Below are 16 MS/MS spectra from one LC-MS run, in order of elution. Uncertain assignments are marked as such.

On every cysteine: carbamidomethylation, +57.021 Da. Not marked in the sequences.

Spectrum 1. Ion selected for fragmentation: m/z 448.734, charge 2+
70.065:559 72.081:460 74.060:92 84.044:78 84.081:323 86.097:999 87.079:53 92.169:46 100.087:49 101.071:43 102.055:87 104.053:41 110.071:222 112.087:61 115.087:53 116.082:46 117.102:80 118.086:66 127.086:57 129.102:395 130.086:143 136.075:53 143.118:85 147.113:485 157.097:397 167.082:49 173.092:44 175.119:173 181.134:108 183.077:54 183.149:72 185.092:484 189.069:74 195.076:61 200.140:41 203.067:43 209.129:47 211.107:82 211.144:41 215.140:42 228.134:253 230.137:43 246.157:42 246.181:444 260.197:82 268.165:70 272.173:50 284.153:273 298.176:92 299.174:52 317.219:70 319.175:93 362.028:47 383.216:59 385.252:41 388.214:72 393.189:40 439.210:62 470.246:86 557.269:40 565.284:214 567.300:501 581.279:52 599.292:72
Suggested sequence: SPLFSM[Oxidation]AK (85%) or something else (15%)
Peak annotations:
70.065 559 P immonium
72.081 460 ?
74.060 92 ?
84.044 78 ?
84.081 323 K-NH3 immonium
86.097 999 L/I immonium
87.079 53 ?
92.169 46 ?
100.087 49 ?
101.071 43 ?
102.055 87 ?
104.053 41 M immonium
110.071 222 ?
112.087 61 ?
115.087 53 ?
116.082 46 ?
117.102 80 ?
118.086 66 ?
127.086 57 ?
129.102 395 y1-H2O
130.086 143 y1-NH3
136.075 53 ?
143.118 85 ?
147.113 485 y1
157.097 397 a2
167.082 49 b2-H2O
173.092 44 ?
175.119 173 ?
181.134 108 ?
183.077 54 ?
183.149 72 ?
185.092 484 b2
189.069 74 ?
195.076 61 ?
200.140 41 y2-H2O
203.067 43 ?
209.129 47 ?
211.107 82 ?
211.144 41 ?
215.140 42 ?
228.134 253 ?
230.137 43 ?
246.157 42 ?
246.181 444 ?
260.197 82 ?
268.165 70 ?
272.173 50 ?
284.153 273 ?
298.176 92 b3
299.174 52 ?
317.219 70 ?
319.175 93 ?
362.028 47 ?
383.216 59 ?
385.252 41 ?
388.214 72 ?
393.189 40 ?
439.210 62 ?
470.246 86 ?
557.269 40 ?
565.284 214 ?
567.300 501 ?
581.279 52 y5-H2O
599.292 72 y5

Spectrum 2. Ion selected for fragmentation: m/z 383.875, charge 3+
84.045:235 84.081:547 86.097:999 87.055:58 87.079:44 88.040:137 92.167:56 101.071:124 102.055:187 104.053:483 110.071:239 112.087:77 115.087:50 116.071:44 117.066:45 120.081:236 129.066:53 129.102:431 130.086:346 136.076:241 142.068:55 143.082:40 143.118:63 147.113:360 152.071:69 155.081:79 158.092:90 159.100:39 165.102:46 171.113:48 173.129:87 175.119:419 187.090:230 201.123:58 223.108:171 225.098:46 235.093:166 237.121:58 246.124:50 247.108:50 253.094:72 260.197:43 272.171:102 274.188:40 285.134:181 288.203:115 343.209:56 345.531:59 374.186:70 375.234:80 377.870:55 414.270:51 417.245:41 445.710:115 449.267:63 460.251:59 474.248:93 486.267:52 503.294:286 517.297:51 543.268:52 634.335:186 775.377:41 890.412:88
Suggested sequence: DHRPETPGIK (90%)
Peak annotations:
84.045 235 E-H2O immonium
84.081 547 K-NH3 immonium
86.097 999 L/I immonium
87.055 58 ?
87.079 44 ?
88.040 137 a1
92.167 56 ?
101.071 124 ?
102.055 187 E immonium
104.053 483 ?
110.071 239 H immonium
112.087 77 R-NH3 immonium
115.087 50 ?
116.071 44 ?
117.066 45 ?
120.081 236 ?
129.066 53 ?
129.102 431 y1-H2O
130.086 346 y1-NH3
136.076 241 ?
142.068 55 ?
143.082 40 ?
143.118 63 ?
147.113 360 y1
152.071 69 ?
155.081 79 ?
158.092 90 ?
159.100 39 ?
165.102 46 ?
171.113 48 ?
173.129 87 ?
175.119 419 ?
187.090 230 ?
201.123 58 ?
223.108 171 ?
225.098 46 a2
235.093 166 ?
237.121 58 ?
246.124 50 ?
247.108 50 ?
253.094 72 b2
260.197 43 y2
272.171 102 ?
274.188 40 ?
285.134 181 ?
288.203 115 ?
343.209 56 ?
345.531 59 y9(3+)
374.186 70 ?
375.234 80 ?
377.870 55 p-H2O(3+)
414.270 51 y4
417.245 41 ?
445.710 115 b8(2+)
449.267 63 y8(2+)
460.251 59 ?
474.248 93 ?
486.267 52 ?
503.294 286 ?
517.297 51 ?
543.268 52 ?
634.335 186 ?
775.377 41 ?
890.412 88 b8

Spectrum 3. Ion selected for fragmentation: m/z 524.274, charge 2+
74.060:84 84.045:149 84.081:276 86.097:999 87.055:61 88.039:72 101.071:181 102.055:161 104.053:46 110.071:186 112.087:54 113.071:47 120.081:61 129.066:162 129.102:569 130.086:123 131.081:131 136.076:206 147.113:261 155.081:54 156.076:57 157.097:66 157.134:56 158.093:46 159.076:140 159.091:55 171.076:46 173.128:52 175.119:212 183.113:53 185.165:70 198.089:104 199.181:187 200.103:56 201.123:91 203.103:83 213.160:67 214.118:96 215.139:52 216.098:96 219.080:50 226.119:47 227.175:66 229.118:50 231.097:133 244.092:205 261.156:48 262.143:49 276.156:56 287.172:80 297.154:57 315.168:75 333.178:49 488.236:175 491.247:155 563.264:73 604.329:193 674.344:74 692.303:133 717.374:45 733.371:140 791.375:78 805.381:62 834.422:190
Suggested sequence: GGVTEISAADK (99%)
Peak annotations:
74.060 84 T immonium
84.045 149 E-H2O immonium
84.081 276 K-NH3 immonium
86.097 999 L/I immonium
87.055 61 a2
88.039 72 D immonium
101.071 181 ?
102.055 161 E immonium
104.053 46 ?
110.071 186 ?
112.087 54 ?
113.071 47 ?
120.081 61 ?
129.066 162 ?
129.102 569 y1-H2O
130.086 123 y1-NH3
131.081 131 ?
136.076 206 ?
147.113 261 y1
155.081 54 ?
156.076 57 ?
157.097 66 ?
157.134 56 ?
158.093 46 ?
159.076 140 ?
159.091 55 ?
171.076 46 ?
173.128 52 ?
175.119 212 ?
183.113 53 ?
185.165 70 ?
198.089 104 ?
199.181 187 ?
200.103 56 ?
201.123 91 ?
203.103 83 ?
213.160 67 ?
214.118 96 b3
215.139 52 ?
216.098 96 ?
219.080 50 ?
226.119 47 ?
227.175 66 ?
229.118 50 ?
231.097 133 ?
244.092 205 ?
261.156 48 ?
262.143 49 y2
276.156 56 ?
287.172 80 a4
297.154 57 b4-H2O
315.168 75 b4
333.178 49 y3
488.236 175 ?
491.247 155 y5
563.264 73 ?
604.329 193 y6
674.344 74 ?
692.303 133 ?
717.374 45 ?
733.371 140 y7
791.375 78 ?
805.381 62 ?
834.422 190 y8

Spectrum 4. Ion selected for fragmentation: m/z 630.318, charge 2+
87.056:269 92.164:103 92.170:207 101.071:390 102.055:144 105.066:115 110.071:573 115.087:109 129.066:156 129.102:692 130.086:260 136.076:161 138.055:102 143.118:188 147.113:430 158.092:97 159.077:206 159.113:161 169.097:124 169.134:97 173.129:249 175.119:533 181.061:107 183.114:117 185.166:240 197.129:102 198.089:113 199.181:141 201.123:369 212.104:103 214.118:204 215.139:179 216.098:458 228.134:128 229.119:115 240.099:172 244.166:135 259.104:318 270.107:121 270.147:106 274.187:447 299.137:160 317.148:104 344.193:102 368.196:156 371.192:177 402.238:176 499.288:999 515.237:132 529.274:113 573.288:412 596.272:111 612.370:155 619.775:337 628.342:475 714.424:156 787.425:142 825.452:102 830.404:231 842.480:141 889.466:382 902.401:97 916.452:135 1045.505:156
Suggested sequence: TGGTLSDPEVQR (99%)
Peak annotations:
87.056 269 ?
92.164 103 ?
92.170 207 ?
101.071 390 Q immonium
102.055 144 E immonium
105.066 115 ?
110.071 573 ?
115.087 109 ?
129.066 156 ?
129.102 692 ?
130.086 260 ?
136.076 161 ?
138.055 102 ?
143.118 188 ?
147.113 430 ?
158.092 97 y1-NH3
159.077 206 b2
159.113 161 ?
169.097 124 ?
169.134 97 ?
173.129 249 ?
175.119 533 y1
181.061 107 ?
183.114 117 ?
185.166 240 ?
197.129 102 ?
198.089 113 b3-H2O
199.181 141 ?
201.123 369 ?
212.104 103 ?
214.118 204 ?
215.139 179 ?
216.098 458 b3
228.134 128 ?
229.119 115 ?
240.099 172 ?
244.166 135 ?
259.104 318 ?
270.107 121 ?
270.147 106 ?
274.187 447 ?
299.137 160 b4-H2O
317.148 104 b4
344.193 102 ?
368.196 156 ?
371.192 177 ?
402.238 176 ?
499.288 999 ?
515.237 132 ?
529.274 113 ?
573.288 412 ?
596.272 111 ?
612.370 155 ?
619.775 337 ?
628.342 475 y5
714.424 156 ?
787.425 142 ?
825.452 102 ?
830.404 231 y7
842.480 141 ?
889.466 382 ?
902.401 97 ?
916.452 135 ?
1045.505 156 ?

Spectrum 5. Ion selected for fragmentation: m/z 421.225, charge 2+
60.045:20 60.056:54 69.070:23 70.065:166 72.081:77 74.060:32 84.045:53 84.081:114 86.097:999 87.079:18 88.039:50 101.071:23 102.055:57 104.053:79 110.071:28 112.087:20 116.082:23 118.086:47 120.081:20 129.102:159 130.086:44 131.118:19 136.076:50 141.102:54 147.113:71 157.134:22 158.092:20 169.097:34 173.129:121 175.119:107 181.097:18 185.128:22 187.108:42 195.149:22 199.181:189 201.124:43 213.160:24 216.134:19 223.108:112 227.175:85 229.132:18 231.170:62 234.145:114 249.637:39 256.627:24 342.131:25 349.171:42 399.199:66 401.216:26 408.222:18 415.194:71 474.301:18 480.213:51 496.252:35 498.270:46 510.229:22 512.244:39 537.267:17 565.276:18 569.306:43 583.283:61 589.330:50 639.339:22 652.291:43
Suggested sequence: KGSAPPER (60%) or something else (40%)
Peak annotations:
60.045 20 S immonium
60.056 54 ?
69.070 23 ?
70.065 166 P immonium
72.081 77 ?
74.060 32 ?
84.045 53 E-H2O immonium
84.081 114 K-NH3 immonium
86.097 999 ?
87.079 18 ?
88.039 50 ?
101.071 23 ?
102.055 57 E immonium
104.053 79 ?
110.071 28 ?
112.087 20 R-NH3 immonium
116.082 23 ?
118.086 47 ?
120.081 20 ?
129.102 159 ?
130.086 44 ?
131.118 19 ?
136.076 50 ?
141.102 54 ?
147.113 71 ?
157.134 22 ?
158.092 20 y1-NH3
169.097 34 b2-NH3
173.129 121 ?
175.119 107 y1
181.097 18 ?
185.128 22 ?
187.108 42 ?
195.149 22 ?
199.181 189 ?
201.124 43 ?
213.160 24 ?
216.134 19 ?
223.108 112 ?
227.175 85 ?
229.132 18 ?
231.170 62 ?
234.145 114 ?
249.637 39 y4(2+)
256.627 24 ?
342.131 25 ?
349.171 42 ?
399.199 66 ?
401.216 26 y3
408.222 18 ?
415.194 71 ?
474.301 18 ?
480.213 51 ?
496.252 35 ?
498.270 46 y4
510.229 22 ?
512.244 39 ?
537.267 17 ?
565.276 18 ?
569.306 43 y5
583.283 61 ?
589.330 50 ?
639.339 22 ?
652.291 43 ?

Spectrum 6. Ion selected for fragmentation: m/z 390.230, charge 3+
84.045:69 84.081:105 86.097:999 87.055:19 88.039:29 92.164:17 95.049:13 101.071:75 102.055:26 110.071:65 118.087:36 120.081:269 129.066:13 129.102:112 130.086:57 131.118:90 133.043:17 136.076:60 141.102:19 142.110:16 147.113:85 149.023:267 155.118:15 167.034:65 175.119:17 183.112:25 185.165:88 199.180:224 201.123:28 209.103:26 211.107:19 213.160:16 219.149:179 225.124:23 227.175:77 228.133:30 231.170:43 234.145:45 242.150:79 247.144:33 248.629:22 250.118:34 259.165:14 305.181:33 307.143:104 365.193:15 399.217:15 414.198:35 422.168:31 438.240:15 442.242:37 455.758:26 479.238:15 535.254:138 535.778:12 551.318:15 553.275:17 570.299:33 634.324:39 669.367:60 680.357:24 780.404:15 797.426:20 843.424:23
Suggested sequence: no reliable match

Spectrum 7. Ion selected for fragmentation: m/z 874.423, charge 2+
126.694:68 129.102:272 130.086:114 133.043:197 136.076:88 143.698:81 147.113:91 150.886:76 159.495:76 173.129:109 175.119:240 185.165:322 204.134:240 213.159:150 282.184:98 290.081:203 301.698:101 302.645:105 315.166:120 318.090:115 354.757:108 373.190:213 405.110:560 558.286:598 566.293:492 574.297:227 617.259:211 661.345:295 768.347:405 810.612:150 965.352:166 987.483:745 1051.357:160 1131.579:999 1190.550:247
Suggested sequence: LVCEDPPHELPQEGK (90%)
Peak annotations:
126.694 68 ?
129.102 272 y1-H2O
130.086 114 y1-NH3
133.043 197 C(cam) immonium
136.076 88 ?
143.698 81 ?
147.113 91 y1
150.886 76 ?
159.495 76 ?
173.129 109 ?
175.119 240 ?
185.165 322 a2
204.134 240 y2
213.159 150 b2
282.184 98 ?
290.081 203 int CE
301.698 101 ?
302.645 105 ?
315.166 120 y3-H2O
318.090 115 ?
354.757 108 ?
373.190 213 b3
405.110 560 int CED
558.286 598 y5
566.293 492 y10(2+)
574.297 227 int PPHEL
617.259 211 b5
661.345 295 ?
768.347 405 y13(2+)
810.612 150 ?
965.352 166 ?
987.483 745 ?
1051.357 160 ?
1131.579 999 y10
1190.550 247 b10

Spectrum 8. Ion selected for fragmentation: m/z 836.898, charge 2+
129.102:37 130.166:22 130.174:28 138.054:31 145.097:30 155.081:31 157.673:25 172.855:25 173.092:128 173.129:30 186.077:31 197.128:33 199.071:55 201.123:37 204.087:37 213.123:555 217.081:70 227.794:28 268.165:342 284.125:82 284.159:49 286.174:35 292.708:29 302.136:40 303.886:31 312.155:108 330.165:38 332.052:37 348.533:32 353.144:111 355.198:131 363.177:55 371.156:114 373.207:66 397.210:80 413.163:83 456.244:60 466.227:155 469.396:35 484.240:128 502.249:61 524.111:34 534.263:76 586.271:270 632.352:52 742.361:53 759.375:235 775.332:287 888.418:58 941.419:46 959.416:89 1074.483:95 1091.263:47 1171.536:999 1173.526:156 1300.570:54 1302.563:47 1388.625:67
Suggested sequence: ATLSEPGEEPQHPSPP (99%)
Peak annotations:
129.102 37 ?
130.166 22 ?
130.174 28 ?
138.054 31 ?
145.097 30 a2
155.081 31 b2-H2O
157.673 25 ?
172.855 25 ?
173.092 128 b2
173.129 30 int LS-CO
186.077 31 ?
197.128 33 ?
199.071 55 int SE-H2O
201.123 37 int LS
204.087 37 ?
213.123 555 y2
217.081 70 int SE
227.794 28 ?
268.165 342 b3-H2O
284.125 82 int EPG
284.159 49 ?
286.174 35 b3
292.708 29 ?
302.136 40 ?
303.886 31 ?
312.155 108 int LSE-H2O
330.165 38 int LSE
332.052 37 ?
348.533 32 ?
353.144 111 ?
355.198 131 b4-H2O
363.177 55 int PQH
371.156 114 int SEPG
373.207 66 b4
397.210 80 y4
413.163 83 int EPGE
456.244 60 ?
466.227 155 ?
469.396 35 ?
484.240 128 b5-H2O
502.249 61 b5
524.111 34 ?
534.263 76 y5
586.271 270 y11(2+)
632.352 52 ?
742.361 53 ?
759.375 235 y7
775.332 287 ?
888.418 58 y8
941.419 46 ?
959.416 89 ?
1074.483 95 y10
1091.263 47 ?
1171.536 999 y11
1173.526 156 ?
1300.570 54 y12
1302.563 47 ?
1388.625 67 ?

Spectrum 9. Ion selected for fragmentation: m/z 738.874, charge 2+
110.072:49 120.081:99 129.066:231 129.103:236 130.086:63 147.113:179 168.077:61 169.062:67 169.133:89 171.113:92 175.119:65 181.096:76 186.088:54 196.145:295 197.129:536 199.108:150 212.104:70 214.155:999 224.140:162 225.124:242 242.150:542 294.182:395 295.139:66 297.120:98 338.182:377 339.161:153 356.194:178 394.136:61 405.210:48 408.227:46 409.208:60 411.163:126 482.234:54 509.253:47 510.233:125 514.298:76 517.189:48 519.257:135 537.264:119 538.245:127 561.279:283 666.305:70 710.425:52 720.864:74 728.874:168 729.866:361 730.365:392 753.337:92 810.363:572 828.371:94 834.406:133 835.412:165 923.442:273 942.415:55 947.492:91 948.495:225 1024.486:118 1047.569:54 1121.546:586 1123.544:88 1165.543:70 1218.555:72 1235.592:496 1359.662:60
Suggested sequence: QINPTLGSQEDFK (99%)
Peak annotations:
110.072 49 ?
120.081 99 F immonium
129.066 231 ?
129.103 236 y1-H2O
130.086 63 y1-NH3
147.113 179 y1
168.077 61 ?
169.062 67 ?
169.133 89 ?
171.113 92 int LG
175.119 65 ?
181.096 76 int PT-H2O
186.088 54 ?
196.145 295 ?
197.129 536 ?
199.108 150 int PT
212.104 70 int NP
214.155 999 a2
224.140 162 b2-H2O
225.124 242 b2-NH3
242.150 542 b2
294.182 395 y2
295.139 66 ?
297.120 98 ?
338.182 377 b3-H2O
339.161 153 b3-NH3
356.194 178 b3
394.136 61 ?
405.210 48 ?
408.227 46 ?
409.208 60 y3
411.163 126 ?
482.234 54 ?
509.253 47 ?
510.233 125 ?
514.298 76 ?
517.189 48 ?
519.257 135 ?
537.264 119 b5-NH3
538.245 127 y4
561.279 283 y10(2+)
666.305 70 y5
710.425 52 ?
720.864 74 ?
728.874 168 ?
729.866 361 p-H2O(2+)
730.365 392 p-NH3(2+)
753.337 92 y6
810.363 572 y7
828.371 94 ?
834.406 133 ?
835.412 165 ?
923.442 273 y8
942.415 55 ?
947.492 91 ?
948.495 225 ?
1024.486 118 y9
1047.569 54 ?
1121.546 586 y10
1123.544 88 ?
1165.543 70 b11-H2O
1218.555 72 y11-NH3
1235.592 496 y11
1359.662 60 ?

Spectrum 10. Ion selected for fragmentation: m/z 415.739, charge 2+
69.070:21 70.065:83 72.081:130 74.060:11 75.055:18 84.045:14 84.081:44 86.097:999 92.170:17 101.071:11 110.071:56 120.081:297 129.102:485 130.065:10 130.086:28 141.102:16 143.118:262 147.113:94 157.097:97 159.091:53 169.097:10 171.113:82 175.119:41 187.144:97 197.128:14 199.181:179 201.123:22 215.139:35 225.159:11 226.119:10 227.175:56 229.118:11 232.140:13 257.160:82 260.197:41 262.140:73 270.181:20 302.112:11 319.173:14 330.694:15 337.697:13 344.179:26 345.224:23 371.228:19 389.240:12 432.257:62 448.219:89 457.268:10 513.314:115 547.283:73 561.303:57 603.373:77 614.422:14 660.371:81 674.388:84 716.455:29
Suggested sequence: IGVELSGR (85%) or something else (15%)
Peak annotations:
69.070 21 ?
70.065 83 ?
72.081 130 V immonium
74.060 11 ?
75.055 18 ?
84.045 14 E-H2O immonium
84.081 44 ?
86.097 999 L/I immonium
92.170 17 ?
101.071 11 ?
110.071 56 ?
120.081 297 ?
129.102 485 int GV-CO
130.065 10 ?
130.086 28 ?
141.102 16 ?
143.118 262 a2
147.113 94 ?
157.097 97 int GV
159.091 53 ?
169.097 10 ?
171.113 82 b2
175.119 41 y1
187.144 97 ?
197.128 14 ?
199.181 179 ?
201.123 22 int LS
215.139 35 ?
225.159 11 ?
226.119 10 ?
227.175 56 ?
229.118 11 int VE
232.140 13 y2
257.160 82 ?
260.197 41 ?
262.140 73 ?
270.181 20 b3
302.112 11 ?
319.173 14 y3
330.694 15 ?
337.697 13 ?
344.179 26 ?
345.224 23 ?
371.228 19 ?
389.240 12 ?
432.257 62 y4
448.219 89 ?
457.268 10 ?
513.314 115 ?
547.283 73 ?
561.303 57 y5
603.373 77 ?
614.422 14 ?
660.371 81 y6
674.388 84 ?
716.455 29 ?

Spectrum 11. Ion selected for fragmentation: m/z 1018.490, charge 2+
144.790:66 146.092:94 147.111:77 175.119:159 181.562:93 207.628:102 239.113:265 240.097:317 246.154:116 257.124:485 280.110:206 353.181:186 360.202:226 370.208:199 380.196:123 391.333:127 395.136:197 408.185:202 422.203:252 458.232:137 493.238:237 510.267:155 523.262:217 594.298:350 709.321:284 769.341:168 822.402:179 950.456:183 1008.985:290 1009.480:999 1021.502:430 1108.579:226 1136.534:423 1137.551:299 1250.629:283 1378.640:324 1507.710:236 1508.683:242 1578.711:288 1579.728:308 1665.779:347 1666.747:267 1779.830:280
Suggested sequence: unidentified

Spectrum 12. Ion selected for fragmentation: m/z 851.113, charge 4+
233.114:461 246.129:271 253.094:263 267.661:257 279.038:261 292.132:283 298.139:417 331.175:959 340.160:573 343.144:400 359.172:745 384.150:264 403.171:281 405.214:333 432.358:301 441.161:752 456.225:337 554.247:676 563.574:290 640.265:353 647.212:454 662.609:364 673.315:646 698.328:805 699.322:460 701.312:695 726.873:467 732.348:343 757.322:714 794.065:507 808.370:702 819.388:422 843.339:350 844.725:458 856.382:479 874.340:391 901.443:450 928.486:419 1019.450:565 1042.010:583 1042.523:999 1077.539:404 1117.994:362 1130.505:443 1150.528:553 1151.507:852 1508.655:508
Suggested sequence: none found

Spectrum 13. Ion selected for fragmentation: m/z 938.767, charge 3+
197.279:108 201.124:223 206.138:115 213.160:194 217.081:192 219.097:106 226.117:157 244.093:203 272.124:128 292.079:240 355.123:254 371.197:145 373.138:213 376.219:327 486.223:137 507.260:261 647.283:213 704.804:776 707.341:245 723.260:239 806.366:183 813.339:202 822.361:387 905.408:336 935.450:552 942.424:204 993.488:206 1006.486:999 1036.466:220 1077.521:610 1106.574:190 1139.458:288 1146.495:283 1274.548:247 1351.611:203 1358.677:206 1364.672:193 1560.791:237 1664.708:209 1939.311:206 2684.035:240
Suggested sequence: SEPSSPDHGSSAIEQDLAALDAEMTQK (90%)
Peak annotations:
197.279 108 ?
201.124 223 ?
206.138 115 ?
213.160 194 ?
217.081 192 b2
219.097 106 ?
226.117 157 ?
244.093 203 ?
272.124 128 int PSS
292.079 240 ?
355.123 254 ?
371.197 145 ?
373.138 213 ?
376.219 327 y3
486.223 137 ?
507.260 261 y4
647.283 213 ?
704.804 776 ?
707.341 245 y6
723.260 239 ?
806.366 183 ?
813.339 202 ?
822.361 387 y7
905.408 336 ?
935.450 552 y8
942.424 204 ?
993.488 206 ?
1006.486 999 y9
1036.466 220 ?
1077.521 610 y10
1106.574 190 ?
1139.458 288 b12
1146.495 283 ?
1274.548 247 ?
1351.611 203 ?
1358.677 206 ?
1364.672 193 ?
1560.791 237 ?
1664.708 209 ?
1939.311 206 ?
2684.035 240 ?

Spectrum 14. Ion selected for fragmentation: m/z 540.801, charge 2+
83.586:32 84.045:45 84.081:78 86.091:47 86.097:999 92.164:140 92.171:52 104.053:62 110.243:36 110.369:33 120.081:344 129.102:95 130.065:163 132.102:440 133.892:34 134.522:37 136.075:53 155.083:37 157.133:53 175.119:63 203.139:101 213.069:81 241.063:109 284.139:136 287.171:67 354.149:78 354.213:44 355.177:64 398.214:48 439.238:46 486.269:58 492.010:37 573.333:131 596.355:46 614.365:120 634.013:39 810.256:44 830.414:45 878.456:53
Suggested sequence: no reliable match

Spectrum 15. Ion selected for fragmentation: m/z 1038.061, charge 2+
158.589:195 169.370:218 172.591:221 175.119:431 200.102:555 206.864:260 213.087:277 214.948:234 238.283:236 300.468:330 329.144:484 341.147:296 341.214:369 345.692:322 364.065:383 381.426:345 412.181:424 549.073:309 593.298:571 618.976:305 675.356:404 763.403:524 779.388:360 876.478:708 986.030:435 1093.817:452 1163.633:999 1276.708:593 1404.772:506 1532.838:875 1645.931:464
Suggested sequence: AQETLQQLTSVLGLMESVK (99%)
Peak annotations:
158.589 195 ?
169.370 218 ?
172.591 221 ?
175.119 431 ?
200.102 555 b2
206.864 260 ?
213.087 277 ?
214.948 234 ?
238.283 236 ?
300.468 330 ?
329.144 484 b3
341.147 296 ?
341.214 369 ?
345.692 322 ?
364.065 383 ?
381.426 345 ?
412.181 424 b4-H2O
549.073 309 ?
593.298 571 y5
618.976 305 ?
675.356 404 ?
763.403 524 y7
779.388 360 ?
876.478 708 y8
986.030 435 ?
1093.817 452 ?
1163.633 999 y11
1276.708 593 y12
1404.772 506 y13
1532.838 875 y14
1645.931 464 y15

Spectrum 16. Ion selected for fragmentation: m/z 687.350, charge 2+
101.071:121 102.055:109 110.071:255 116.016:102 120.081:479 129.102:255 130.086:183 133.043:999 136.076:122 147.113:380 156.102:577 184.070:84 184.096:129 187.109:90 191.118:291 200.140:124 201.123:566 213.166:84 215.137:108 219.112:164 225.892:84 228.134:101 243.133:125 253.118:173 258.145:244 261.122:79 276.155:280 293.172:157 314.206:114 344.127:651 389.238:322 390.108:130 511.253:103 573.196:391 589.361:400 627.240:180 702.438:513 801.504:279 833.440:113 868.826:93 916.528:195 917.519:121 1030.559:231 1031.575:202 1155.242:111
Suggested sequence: unknown

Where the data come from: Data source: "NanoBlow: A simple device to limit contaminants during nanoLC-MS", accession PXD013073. The biological material was derived from Mus musculus. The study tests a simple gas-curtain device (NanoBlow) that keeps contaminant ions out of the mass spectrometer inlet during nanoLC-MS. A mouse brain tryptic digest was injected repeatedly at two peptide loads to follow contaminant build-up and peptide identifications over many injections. Proteolysis: trypsin. Acquisition details: instrument Q Exactive, fragmentation HCD.